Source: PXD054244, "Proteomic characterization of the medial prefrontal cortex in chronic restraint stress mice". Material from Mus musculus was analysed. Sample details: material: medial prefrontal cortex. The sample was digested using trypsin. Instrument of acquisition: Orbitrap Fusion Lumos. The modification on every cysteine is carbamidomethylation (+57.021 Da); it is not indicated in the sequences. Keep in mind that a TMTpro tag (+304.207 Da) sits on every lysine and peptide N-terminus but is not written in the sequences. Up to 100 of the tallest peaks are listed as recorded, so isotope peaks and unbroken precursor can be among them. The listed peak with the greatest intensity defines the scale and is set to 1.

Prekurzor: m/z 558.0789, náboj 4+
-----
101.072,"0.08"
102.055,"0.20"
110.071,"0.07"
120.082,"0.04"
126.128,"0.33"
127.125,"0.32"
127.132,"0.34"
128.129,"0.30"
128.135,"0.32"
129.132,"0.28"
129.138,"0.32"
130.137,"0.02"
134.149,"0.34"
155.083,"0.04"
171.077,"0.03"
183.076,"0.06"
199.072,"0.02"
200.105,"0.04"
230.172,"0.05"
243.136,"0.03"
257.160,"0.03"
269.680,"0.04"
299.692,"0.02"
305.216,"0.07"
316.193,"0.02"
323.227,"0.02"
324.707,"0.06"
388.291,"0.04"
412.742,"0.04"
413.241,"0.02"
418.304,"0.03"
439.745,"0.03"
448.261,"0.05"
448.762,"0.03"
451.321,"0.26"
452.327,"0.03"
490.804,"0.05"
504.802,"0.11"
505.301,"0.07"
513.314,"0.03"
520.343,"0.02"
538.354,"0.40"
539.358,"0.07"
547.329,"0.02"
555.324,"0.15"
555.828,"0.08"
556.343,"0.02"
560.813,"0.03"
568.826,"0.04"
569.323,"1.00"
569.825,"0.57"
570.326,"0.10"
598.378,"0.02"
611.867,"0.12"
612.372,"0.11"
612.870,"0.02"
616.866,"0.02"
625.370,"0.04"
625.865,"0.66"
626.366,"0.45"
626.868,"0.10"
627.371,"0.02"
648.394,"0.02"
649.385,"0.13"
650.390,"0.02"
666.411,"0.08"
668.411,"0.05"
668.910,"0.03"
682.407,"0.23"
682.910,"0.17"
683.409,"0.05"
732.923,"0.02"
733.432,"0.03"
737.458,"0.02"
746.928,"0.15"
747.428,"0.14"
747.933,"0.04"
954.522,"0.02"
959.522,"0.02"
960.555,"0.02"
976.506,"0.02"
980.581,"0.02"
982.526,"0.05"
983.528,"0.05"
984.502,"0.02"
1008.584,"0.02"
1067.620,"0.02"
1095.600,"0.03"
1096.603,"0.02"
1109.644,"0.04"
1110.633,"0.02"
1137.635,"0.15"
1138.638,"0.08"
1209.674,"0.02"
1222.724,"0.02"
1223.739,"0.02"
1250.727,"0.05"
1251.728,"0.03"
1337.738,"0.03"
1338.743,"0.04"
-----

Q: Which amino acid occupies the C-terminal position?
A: Residue: lysine (K).

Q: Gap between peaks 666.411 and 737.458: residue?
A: The spacing comes out at 71.047. That corresponds to alanine (A), residue mass 71.037.

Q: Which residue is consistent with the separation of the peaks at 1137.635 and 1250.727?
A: Subtraction gives 113.092, which matches the residue mass of leucine or isoleucine (L/I) (113.084).

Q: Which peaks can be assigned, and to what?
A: 451.32 (y1 +K), 538.35 (y2 +S), 269.68 (y2²⁺), 666.41 (y3 +Q), 737.46 (y4 +A), 598.38 (b2 +HR), 299.69 (b2²⁺), 412.74 (b4²⁺ +PE), 448.26 (b5²⁺ +A), 504.80 (b6²⁺ +L), 1137.64 (b7 +E), 569.32 (b7²⁺), 1250.73 (b8 +L), 625.87 (b8²⁺), 682.41 (b9²⁺ +L), 746.93 (b10²⁺ +E), 520.34 (y2-H2O), 649.39 (y3-NH3), 324.71 (y3-H2O²⁺), 439.75 (b5-NH3²⁺), 560.81 (b7-NH3²⁺), 616.87 (b8-H2O²⁺), 1109.64 (a7), 1222.72 (a8), 200.11 (internal AQ), 243.14 (internal LE), 101.07 (imm(Q)), 102.06 (imm(E)), 110.07 (imm(H)), 305.22 (whole tag), 126.13 (reporter), 127.13 (reporter), 127.13 (reporter), 128.13 (reporter), 128.14 (reporter), 129.13 (reporter), 129.14 (reporter), 130.14 (reporter), 134.15 (reporter), 413.24 (b4²⁺ 13C), 448.76 (b5²⁺ 13C), 452.33 (y1 13C), 505.30 (b6²⁺ 13C), 539.36 (y2 13C), 569.83 (b7²⁺ 13C), 570.33 (b7²⁺ 13C2), 626.37 (b8²⁺ 13C), 626.87 (b8²⁺ 13C2), 627.37 (b8²⁺ 13C3), 650.39 (y3-NH3 13C), 682.91 (b9²⁺ 13C), 683.41 (b9²⁺ 13C2), 747.43 (b10²⁺ 13C), 747.93 (b10²⁺ 13C2), 1138.64 (b7 13C), 1251.73 (b8 13C)

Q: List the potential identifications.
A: HRPEALELLEAQSK (99%)

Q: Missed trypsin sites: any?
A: Zero.

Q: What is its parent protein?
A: Kv channel-interacting protein 4 (Kcnip4, Q6PHZ8), residues 68 to 81.